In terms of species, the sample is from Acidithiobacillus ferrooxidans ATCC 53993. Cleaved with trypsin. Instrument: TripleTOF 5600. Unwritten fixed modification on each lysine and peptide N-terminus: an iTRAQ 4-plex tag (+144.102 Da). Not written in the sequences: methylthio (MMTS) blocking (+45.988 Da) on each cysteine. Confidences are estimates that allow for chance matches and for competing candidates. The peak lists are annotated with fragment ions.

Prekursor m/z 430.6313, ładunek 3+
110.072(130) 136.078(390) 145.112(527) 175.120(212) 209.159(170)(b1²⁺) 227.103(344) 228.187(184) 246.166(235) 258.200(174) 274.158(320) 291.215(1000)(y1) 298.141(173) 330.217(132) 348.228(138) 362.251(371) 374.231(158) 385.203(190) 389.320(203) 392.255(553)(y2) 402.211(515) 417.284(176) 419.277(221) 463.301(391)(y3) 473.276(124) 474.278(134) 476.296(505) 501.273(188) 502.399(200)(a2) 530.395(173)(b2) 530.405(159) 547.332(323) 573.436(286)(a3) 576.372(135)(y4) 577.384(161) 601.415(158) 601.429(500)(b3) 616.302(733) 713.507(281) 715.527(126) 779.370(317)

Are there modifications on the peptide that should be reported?
No, none.

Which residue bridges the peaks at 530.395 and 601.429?
They sit 71.034 apart, and that matches alanine (A) (residue mass 71.037).

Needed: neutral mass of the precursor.
The m/z less the proton mass (1.00728), all multiplied by 3, is 1288.872 Da.

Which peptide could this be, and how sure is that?
#1 KLAIIATK [99%]